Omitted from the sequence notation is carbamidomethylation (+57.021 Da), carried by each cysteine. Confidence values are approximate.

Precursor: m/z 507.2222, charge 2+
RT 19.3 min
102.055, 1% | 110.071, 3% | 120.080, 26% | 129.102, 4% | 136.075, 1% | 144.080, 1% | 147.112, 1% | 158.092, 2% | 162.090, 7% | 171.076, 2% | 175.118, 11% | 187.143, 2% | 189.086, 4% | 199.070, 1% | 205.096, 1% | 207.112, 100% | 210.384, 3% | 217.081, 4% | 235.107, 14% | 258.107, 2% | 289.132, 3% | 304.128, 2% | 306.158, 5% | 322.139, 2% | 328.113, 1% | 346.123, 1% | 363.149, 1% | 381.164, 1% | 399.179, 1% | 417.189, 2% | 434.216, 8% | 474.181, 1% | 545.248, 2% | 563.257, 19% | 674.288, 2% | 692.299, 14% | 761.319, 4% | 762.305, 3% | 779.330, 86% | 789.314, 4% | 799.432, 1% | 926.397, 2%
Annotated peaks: 102.06 imm(E), 120.08 imm(F), 158.09 y1-NH3, 175.12 y1, 189.09 int(SE-CO), 199.07 int(SE-H2O), 207.11 a2, 217.08 int(SE), 235.11 b2, 258.11 int(EQ), 289.13 y2-NH3, 304.13 b3-H2O, 306.16 y2, 322.14 b3, 328.11 int(SEE-H2O), 346.12 int(SEE), 381.16 y6-H2O(2+), 417.19 y3-NH3, 434.22 y3, 474.18 int(SEEQ), 545.25 y4-H2O, 563.26 y4, 674.29 y5-H2O, 692.30 y5, 761.32 y6-H2O, 762.31 y6-NH3, 779.33 y6, 926.40 y7
Sequence: SFSEEQMR, very strong
Mods: none
Intensity explained: 91%
Backbone bonds with an ion: 7 of 7
Residues the ladder does not order: none

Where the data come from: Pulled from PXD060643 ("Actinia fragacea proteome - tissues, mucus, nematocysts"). Organism of origin: Actinia fragacea. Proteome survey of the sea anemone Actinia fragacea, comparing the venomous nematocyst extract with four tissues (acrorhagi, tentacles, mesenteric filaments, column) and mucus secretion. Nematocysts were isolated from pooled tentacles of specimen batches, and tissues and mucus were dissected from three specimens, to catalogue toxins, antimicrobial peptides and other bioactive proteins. Recorded for this sample: extract: SDT buffer protein extract, trypsin digest. The enzyme used for digestion was trypsin. Instrument: Q Exactive HF.